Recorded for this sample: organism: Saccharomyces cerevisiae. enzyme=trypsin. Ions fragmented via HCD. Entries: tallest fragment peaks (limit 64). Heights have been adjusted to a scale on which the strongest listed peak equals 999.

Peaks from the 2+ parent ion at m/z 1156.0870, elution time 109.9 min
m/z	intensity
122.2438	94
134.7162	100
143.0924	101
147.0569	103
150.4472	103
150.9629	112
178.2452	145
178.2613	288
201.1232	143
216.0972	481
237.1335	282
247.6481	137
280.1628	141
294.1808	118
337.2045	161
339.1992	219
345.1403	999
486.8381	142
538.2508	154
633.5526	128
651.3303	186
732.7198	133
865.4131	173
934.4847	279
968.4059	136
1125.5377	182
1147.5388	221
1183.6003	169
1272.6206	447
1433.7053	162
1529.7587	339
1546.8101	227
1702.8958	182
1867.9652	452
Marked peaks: 294.1808 = y2, 538.2508 = y4, 651.3303 = y5, 1272.6206 = y10, 1529.7587 = y13, 1867.9652 = y16, 934.4847 = y16(2+), 216.0972 = b2, 345.1403 = b3, 201.1232 = SI internal, 339.1992 = PLQ internal
Leading candidate: TNEVPLQGSIFNFNVLDEFK [probable]
Mods: none
Intensity explained: 51%
Cleavages seen: 8 of 19
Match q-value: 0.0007
Precursor neutral mass: 2310.159 Da